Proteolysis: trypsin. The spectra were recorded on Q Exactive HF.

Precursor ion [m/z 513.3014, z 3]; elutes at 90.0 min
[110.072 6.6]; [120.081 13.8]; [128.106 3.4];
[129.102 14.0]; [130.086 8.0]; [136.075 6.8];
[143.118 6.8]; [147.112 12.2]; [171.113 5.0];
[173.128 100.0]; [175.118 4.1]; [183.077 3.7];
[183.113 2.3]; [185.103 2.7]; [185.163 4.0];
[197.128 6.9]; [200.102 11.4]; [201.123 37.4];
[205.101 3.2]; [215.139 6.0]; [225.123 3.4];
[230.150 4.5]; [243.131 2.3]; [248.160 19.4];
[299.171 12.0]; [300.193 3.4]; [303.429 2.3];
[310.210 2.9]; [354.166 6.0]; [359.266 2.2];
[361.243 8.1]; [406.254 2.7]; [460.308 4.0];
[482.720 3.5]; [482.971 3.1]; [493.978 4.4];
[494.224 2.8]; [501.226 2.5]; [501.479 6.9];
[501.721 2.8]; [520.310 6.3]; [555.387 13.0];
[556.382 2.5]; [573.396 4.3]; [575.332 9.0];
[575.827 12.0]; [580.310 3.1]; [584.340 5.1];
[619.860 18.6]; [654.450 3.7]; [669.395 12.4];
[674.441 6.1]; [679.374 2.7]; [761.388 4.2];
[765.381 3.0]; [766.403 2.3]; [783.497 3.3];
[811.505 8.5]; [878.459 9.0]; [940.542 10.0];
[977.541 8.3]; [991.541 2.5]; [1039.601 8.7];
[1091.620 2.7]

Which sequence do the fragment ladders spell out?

A neutral mass of 1536.882 Da follows from the precursor at m/z 513.3014 with charge 3+.

y ions: C-terminus first, starting mass water plus a proton (19.018):
y1 147.112: +128.094 = K
y2 248.160: +101.048 = T
y3 361.243: +113.083 = L/I
y4 460.308: +99.065 = V
y5 573.396: +113.088 = L/I
y6 674.441: +101.045 = T
y7 811.505: +137.064 = H
y8 940.542: +129.037 = E
y9 1039.601: +99.059 = V
Between the last y ion and the whole peptide (MH+): 498.29 = residues not identified by this step

b series, N-terminal end first, starting from the mass of a proton (1.007):
b2 201.123: +200.116 = tentatively L/I + S, or T + V, order unknown
b3 300.193: +99.070 = V

From b 300.193, y 1039.601 and the neutral mass: 199.10 = tentatively A + Q, order unknown

That gives [200.116 Da]V[199.10 Da]VEHTLVLTK; these steps do not settle the rest. L = Leu or Ile.

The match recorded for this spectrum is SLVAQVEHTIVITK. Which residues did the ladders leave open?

SL weighs 200.116, for the gap of 200.116.
AQ weighs 199.096, for the gap of 199.10.
Its calculated mass is 1536.888 Da, and the precursor gives 1536.882.

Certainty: 0.99
Annotated peaks: [(173.128, "a2"), (201.123, "b2"), (248.160, "y2"), (619.860, "y11(2+)"), (129.102, "y1-H2O"), (555.387, "y5-H2O"), (669.395, "y12(2+)"), (147.112, "y1"), (575.827, "y10-NH3(2+)"), (299.171, "int VAQ"), (200.102, "int AQ"), (940.542, "y8"), (575.332, "y10-H2O(2+)"), (1039.601, "y9"), (811.505, "y7"), (361.243, "y3"), (130.086, "y1-NH3"), (197.128, "int TI-H2O"), (143.118, "int VA-CO"), (110.072, "imm H"), (520.310, "y9(2+)"), (674.441, "y6"), (215.139, "int TI"), (584.340, "y10(2+)"), (171.113, "int VA"), (230.150, "y2-H2O"), (573.396, "y5"), (460.308, "y4"), (300.193, "b3"), (406.254, "y7(2+)"), (183.113, "b2-H2O")]